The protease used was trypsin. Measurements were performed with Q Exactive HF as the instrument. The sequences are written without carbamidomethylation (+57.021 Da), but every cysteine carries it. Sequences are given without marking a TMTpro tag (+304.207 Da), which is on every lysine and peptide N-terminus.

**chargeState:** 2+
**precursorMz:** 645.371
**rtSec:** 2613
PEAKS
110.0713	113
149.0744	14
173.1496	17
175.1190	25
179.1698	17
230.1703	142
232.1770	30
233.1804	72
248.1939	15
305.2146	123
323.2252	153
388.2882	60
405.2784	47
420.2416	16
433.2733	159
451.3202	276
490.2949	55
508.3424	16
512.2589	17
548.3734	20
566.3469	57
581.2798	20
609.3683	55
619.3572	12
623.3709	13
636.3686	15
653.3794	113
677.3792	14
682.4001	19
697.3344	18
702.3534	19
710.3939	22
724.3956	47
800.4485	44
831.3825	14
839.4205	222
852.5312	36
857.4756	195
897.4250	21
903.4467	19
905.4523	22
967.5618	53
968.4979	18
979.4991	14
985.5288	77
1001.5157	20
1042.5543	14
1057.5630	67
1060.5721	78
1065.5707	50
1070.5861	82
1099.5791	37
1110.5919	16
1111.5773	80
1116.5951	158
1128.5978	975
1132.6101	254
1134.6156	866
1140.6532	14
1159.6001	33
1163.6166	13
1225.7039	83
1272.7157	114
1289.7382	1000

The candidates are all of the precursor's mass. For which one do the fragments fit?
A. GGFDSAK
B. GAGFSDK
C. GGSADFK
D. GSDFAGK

GAGFSDK, choice B. Looking at matched b and y ions, we get 2 for A, 9 for B, 2 for C and 3 for D.

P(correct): 98%
Peak assignments: 1289.74 precursor | 451.32 y1 | 839.42 b6 | 857.48 y5 | 433.27 b2 | 305.21 cleaved tag | 653.38 y3 | 566.35 y2 | 490.29 b3 | 405.28 a2 | 724.40 b5 | 800.45 y4 | 636.37 precursor-H2O++ | 619.36 b4-H2O